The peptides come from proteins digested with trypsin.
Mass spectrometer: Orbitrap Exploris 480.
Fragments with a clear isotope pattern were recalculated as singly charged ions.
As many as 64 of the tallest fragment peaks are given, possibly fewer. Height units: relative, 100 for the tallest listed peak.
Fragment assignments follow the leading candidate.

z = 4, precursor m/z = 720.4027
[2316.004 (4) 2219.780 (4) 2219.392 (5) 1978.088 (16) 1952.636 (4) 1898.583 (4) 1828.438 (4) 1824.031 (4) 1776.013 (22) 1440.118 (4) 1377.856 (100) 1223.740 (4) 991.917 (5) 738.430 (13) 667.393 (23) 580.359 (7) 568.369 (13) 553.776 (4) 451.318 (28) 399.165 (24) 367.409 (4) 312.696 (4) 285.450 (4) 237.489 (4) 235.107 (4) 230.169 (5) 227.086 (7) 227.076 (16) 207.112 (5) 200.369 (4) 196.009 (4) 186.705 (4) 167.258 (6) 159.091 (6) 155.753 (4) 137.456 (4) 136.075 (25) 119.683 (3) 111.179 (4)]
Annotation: 451.318 = y(1), 580.359 = y(2), 667.393 = y(3), 738.430 = y(4), 568.369 = b(5)^2, 1377.856 = b(7), 1776.013 = b(10), 1978.088 = b(12), 207.112 = internal-AY-28, 235.107 = internal-AY, 399.165 = internal-PWD, 136.075 = Imm-Y, 159.091 = Imm-W
Candidate sequences:
  (tmtpro)-LGIDK(tmtpro)LEPWDMAYASEK(tmtpro) (99%)
Elemental formula: C113[13C]21H211N23[15N]6O37S
Explained intensity: 70%
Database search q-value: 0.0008
Observed mass: 2877.582 Da
Cleavage: one end was not made by the enzyme